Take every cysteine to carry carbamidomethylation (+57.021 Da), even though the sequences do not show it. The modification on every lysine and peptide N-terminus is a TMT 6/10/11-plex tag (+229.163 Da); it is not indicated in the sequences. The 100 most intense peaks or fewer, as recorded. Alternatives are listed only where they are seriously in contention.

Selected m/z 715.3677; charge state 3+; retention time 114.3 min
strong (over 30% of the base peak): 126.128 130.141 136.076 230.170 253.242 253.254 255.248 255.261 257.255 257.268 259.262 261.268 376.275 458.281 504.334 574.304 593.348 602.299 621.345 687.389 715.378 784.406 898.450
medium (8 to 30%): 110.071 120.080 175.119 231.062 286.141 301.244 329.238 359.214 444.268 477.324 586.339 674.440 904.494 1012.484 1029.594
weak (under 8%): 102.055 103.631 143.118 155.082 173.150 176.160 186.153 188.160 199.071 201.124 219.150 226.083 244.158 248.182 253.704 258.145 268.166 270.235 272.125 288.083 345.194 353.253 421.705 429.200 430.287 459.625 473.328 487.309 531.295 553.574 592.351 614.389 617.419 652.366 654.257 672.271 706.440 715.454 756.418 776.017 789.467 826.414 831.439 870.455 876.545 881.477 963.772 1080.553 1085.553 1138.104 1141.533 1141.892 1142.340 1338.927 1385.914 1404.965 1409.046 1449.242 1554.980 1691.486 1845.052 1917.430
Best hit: VEYYNNEVDDGLQK
Probability: 0.99
PTMs: only the fixed ones
Calculated monoisotopic mass: 2143.0839 Da
Mass error: -1.2 ppm
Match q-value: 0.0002
Protein match: Anoctamin (MGAL_10B083711, A0A8B6EG45)
Protein positions: 458-471
Organism: Mytilus galloprovincialis
Residues whose order the peaks leave open: none
Identified fragments: 376.275 is y1 | 504.334 is y2 | 617.419 is y3 | 674.440 is y4 | 789.467 is y5 | 904.494 is y6 | 329.238 is b1 | 458.281 is b2 | 621.345 is b3 | 784.406 is b4 | 898.450 is b5 | 1012.484 is b6 | 1141.533 is b7 | 487.309 is y2-NH3 | 244.158 is y2-NH3++ | 301.244 is a1 | 430.287 is a2 | 593.348 is a3 | 870.455 is a5 | 286.141 is internal-DGL | 288.083 is internal-DDG | 102.055 is Imm-E | 136.076 is Imm-Y | 230.170 is intact tag | 126.128 is tag reporter | 130.141 is tag reporter

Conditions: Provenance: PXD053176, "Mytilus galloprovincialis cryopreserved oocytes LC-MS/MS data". The specimen is from Mytilus galloprovincialis. Sample conditions: material: oocytes; multiplexed conditions: seawater control, DMSO 1.5 M, ethylene glycol 1.5 M, each cryoprotectant with flash freezing or monitored slow freezing; fraction: 3. Proteins were proteolysed with trypsin. Source instrument: LTQ Orbitrap Elite.